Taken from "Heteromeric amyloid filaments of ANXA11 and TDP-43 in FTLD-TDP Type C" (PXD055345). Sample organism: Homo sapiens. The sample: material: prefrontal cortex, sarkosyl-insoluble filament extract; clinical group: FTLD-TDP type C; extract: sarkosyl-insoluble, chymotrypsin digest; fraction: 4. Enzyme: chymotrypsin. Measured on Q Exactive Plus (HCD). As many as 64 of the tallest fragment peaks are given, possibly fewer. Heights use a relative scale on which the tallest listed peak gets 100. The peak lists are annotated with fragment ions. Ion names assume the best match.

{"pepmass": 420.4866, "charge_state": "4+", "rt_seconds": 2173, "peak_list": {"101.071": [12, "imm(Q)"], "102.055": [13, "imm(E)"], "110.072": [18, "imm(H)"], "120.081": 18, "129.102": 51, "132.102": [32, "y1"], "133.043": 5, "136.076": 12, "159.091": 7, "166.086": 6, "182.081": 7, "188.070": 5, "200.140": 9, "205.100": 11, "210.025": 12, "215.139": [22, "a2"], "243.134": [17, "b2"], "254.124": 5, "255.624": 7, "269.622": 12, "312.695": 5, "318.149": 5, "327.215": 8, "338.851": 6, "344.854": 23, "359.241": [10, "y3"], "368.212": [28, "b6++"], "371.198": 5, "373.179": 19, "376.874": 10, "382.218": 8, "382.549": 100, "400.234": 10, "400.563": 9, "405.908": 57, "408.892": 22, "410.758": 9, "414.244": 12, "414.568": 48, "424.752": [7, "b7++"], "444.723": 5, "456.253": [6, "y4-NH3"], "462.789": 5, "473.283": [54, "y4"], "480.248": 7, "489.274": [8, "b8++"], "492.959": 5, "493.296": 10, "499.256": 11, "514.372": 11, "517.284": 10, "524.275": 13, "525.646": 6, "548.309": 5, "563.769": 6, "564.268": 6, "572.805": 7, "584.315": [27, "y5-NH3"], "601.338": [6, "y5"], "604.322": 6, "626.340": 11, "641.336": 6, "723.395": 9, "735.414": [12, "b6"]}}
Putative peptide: IEKVHQLETQNRAL (confidence 99%)
Modifications: none
Chemical formula: C72H123N23O23
Calculated monoisotopic mass: 1677.9162 Da
Precursor error: +0.6 ppm
From protein: Alpha-internexin (INA, Q16352)
Protein's organism: Homo sapiens